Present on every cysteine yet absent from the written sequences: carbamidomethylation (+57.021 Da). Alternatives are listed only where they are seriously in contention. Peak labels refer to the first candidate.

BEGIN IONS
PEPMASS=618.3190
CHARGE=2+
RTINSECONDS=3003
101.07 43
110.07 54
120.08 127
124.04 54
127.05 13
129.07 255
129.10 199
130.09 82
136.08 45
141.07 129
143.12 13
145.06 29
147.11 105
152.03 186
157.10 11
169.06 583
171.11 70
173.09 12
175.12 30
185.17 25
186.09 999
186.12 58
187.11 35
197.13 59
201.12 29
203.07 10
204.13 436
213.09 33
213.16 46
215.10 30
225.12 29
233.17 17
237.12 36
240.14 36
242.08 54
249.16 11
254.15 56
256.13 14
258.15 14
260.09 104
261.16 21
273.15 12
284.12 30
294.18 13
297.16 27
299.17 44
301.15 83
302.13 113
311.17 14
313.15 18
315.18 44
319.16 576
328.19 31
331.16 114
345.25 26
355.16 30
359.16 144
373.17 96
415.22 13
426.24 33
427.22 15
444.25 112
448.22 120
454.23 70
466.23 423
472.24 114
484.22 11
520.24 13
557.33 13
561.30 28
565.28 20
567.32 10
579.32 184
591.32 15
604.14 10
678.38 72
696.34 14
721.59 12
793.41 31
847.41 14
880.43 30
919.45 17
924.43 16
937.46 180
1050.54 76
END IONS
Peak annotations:
101.07,imm(Q)
120.08,imm(F)
127.05,int GS-H2O
129.10,y_1-H2O
130.09,y_1-NH3
143.12,int LG-CO
145.06,int GS
147.11,y_1
169.06,b_2-NH3
171.11,int LG
185.17,int VL-CO
186.09,b_2
186.12,y_2-H2O
187.11,y_2-NH3
203.07,int SD
204.13,y_2
213.16,int VL
215.10,int DV
233.17,int LF-CO
240.14,int LGS-H2O
242.08,int GSD-H2O
258.15,int LGS
260.09,int GSD
261.16,int LF
299.17,b_3
301.15,y_3-H2O
302.13,y_3-NH3
319.16,y_3
328.19,int DVL
359.16,int GSDV
373.17,int LGSD
415.22,int SDVL
448.22,y_4-H2O
466.23,y_4
579.32,y_5
678.38,y_6
793.41,y_7
880.43,y_8
919.45,y_9-H2O
937.46,y_9
1050.54,y_10
Candidate peptides:
1. GQLGSDVLFN[Deamidated]GK: 99%
Modifications: deamidation on N10; Elemental formula: C54H86N14O19; Theoretical neutral mass: 1234.6194 Da; Mass error: +3.3 ppm; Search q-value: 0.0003; Order not shown by the fragments: G1-Q2

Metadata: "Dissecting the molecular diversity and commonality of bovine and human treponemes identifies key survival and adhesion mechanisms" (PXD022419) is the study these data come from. Sample conditions: material: cell pellet. Cleavage enzyme: trypsin. Mass spectrometer used: Q Exactive.